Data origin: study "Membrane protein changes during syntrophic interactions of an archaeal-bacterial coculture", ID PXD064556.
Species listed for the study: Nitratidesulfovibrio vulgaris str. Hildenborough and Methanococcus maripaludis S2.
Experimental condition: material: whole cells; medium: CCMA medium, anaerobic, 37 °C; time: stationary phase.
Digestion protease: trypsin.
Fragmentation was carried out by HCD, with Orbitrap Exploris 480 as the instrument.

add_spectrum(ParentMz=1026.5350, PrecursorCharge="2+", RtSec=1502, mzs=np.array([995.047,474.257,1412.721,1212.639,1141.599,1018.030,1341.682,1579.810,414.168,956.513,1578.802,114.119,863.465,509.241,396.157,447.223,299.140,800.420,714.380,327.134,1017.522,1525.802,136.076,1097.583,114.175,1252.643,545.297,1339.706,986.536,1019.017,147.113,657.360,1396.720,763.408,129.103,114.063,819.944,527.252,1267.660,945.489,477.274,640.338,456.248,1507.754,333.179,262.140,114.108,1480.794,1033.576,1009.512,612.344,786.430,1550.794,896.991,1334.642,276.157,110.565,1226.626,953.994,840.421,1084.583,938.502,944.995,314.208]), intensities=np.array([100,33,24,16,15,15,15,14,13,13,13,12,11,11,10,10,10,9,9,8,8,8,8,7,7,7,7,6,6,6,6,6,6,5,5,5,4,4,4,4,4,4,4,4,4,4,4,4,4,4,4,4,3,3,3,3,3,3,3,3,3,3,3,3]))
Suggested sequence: YYSLLAEAGQRPSAAPTEK
How sure: 99%
Also possible: none
PTMs: none
Calculated mass: 2051.0324 Da
Mass error: +11.2 ppm
Intensity explained: 60%
Backbone bonds with an ion: 15 of 18
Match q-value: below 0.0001
Taxon: Nitratidesulfovibrio vulgaris
Measured neutral mass: 2051.055 Da
Explained peaks: 147.113 y1, 276.157 y2, 474.257 y4, 545.297 y5, 800.420 y8, 956.513 y9, 1084.583 y10, 1141.599 y11, 1212.639 y12, 1341.682 y13, 1412.721 y14, 1525.802 y15, 763.408 y15^2, 819.944 y16^2, 863.465 y17^2, 944.995 y18^2, 327.134 b2, 414.168 b3, 527.252 b4, 640.338 b5, 840.421 b7, 1252.643 b11, 1507.754 b14, 1578.802 b15, 129.103 y1-H2O, 456.248 y4-H2O, 938.502 y9-H2O, 396.157 b3-H2O, 509.241 b4-H2O, 299.140 a2, 612.344 a5, 1550.794 a15, 1017.522 prec-H2O^2, 314.208 int. SLL, 477.274 int. YSLL, 136.076 Imm-Y, 945.489 y18^2 iso1, 1018.030 prec-H2O^2 iso1, 1579.810 b15 iso1